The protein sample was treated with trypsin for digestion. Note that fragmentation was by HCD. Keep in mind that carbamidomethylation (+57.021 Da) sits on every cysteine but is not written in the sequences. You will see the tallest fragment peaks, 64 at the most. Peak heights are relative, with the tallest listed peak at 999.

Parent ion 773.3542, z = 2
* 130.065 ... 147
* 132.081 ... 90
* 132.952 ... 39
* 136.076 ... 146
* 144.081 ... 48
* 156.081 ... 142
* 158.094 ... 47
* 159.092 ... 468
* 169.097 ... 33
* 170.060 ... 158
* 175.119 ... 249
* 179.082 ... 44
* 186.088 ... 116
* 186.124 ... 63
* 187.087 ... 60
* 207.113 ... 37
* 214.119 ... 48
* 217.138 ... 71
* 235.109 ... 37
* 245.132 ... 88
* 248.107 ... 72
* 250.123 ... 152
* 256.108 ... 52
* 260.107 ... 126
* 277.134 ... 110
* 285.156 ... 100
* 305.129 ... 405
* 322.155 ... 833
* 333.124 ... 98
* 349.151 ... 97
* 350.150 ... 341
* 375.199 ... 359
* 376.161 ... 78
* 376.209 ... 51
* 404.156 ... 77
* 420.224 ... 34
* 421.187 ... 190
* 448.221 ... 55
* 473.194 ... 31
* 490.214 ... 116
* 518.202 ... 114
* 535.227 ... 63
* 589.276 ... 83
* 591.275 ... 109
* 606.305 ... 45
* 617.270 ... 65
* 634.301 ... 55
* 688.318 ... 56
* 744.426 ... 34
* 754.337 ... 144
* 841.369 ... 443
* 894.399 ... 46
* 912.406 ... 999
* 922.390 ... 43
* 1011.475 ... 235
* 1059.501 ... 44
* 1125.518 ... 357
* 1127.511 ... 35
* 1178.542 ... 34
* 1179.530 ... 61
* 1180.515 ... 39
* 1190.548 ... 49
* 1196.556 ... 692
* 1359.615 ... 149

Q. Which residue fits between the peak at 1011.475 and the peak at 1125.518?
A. The two peaks differ by 114.043; this matches asparagine (N), residue mass 114.043.

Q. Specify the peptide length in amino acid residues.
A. 13 residues in total.

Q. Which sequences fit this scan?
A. WYANVASYTDAER
Estimated confidence: 0.99

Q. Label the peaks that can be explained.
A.
912.41	y8
322.16	a2
1196.56	y11
159.09	imm. W
841.37	y7
375.20	y3
1125.52	y10
350.15	b2
175.12	y1
1011.48	y9
421.19	b3
1359.62	y12
136.08	imm. Y
754.34	y6
186.09	int(AN)
518.20	b4-NH3
591.28	y5
285.16	int(ANV)
349.15	int(YAN)
617.27	b5-NH3
535.23	b4
186.12	int(NV-CO)
1179.53	y11-NH3
448.22	int(YANV)
634.30	b5
214.12	int(NV)
158.09	y1-NH3
894.40	y8-H2O
606.31	a5
235.11	int(YA)
207.11	int(YA-CO)
1178.54	y11-H2O
473.19	y4-NH3

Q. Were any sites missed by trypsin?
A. The peptide contains none.